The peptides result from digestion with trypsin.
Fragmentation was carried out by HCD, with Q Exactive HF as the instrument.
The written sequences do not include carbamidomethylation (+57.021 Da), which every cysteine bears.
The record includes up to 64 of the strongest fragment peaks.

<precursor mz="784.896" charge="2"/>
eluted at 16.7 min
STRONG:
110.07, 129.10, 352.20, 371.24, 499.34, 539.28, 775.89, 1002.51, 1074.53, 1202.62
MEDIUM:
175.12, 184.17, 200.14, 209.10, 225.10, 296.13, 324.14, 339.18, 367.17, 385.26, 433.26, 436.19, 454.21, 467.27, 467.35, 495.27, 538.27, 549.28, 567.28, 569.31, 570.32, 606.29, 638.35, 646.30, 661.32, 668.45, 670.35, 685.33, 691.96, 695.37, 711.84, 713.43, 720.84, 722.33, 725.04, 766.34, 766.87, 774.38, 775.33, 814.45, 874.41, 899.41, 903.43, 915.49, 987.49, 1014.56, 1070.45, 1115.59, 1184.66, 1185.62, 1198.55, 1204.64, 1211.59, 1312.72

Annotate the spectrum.
y_3 (371.24) | y_9 (1074.53) | imm(H) (110.07) | parent-H2O^2 (775.89) | y_7 (874.41) | y_8 (987.49) | ASAH internal (367.17) | y_10 (1211.59) | y_1 (175.12) | b_11 (1198.55) | b_5 (495.27) | y_10^2 (606.29) | y_13^2 (720.84) | y_6 (775.33) | y_13-H2O^2 (711.84) | b_2 (200.14) | SAH internal (296.13) | a_5 (467.27) | y_12^2 (685.33) | y_5 (646.30)

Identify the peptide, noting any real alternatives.
KASAHSIVECDPVR
Match probability: 90%
Next best: ASAHSIVECDPVRK 5%

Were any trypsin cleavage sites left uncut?
Uncut after K1; total 1.

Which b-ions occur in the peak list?
b2, b5 and b11.

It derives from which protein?
Kinesin-like protein KIF11 (KIF11, P52732), residues 34 to 47.